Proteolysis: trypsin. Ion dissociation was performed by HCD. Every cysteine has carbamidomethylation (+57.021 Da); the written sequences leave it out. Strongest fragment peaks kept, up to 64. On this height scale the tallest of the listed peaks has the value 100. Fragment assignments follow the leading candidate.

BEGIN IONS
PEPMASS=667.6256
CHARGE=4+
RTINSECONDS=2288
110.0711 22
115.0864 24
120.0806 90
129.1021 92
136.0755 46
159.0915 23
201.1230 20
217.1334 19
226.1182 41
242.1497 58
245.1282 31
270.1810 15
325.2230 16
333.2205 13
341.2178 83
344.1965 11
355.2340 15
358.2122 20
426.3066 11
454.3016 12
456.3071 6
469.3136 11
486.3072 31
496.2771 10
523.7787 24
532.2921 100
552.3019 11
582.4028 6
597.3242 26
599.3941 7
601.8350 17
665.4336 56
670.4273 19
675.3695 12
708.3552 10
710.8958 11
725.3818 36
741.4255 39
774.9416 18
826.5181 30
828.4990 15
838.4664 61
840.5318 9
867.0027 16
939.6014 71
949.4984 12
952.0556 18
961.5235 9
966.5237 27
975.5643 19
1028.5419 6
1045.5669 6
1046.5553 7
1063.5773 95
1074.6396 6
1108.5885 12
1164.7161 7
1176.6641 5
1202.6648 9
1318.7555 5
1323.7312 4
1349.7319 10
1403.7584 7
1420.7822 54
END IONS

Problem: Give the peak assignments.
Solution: 129.10 (y1-H2O), 120.08 (F immonium), 341.22 (y3), 242.15 (b2), 665.43 (y6), 136.08 (Y immonium), 110.07 (H immonium), 975.56 (y8), 601.84 (b11 2+), 325.22 (int. PVK), 828.50 (y7), 355.23 (b3), 333.22 (y6 2+), 675.37 (b12 2+), 552.30 (b10 2+), 344.20 (int. VFP), 469.31 (y4), 1349.73 (b12), 1202.66 (b11), 1074.64 (y9), 1318.76 (y11)

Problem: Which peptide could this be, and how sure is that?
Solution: IQIQNQIHGAVFPFVFYPVKPPK
Conf.: confident, 99%

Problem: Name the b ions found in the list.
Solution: b2, b3, b10, b11 and b12.

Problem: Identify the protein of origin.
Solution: Intermembrane lipid transfer protein VPS13A (VPS13A, Q96RL7), residues 2650 to 2672.

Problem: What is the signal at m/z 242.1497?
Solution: The peak at m/z 242.1497 is assigned to b2, which represents the first 2 residues (IQ), charge 1+.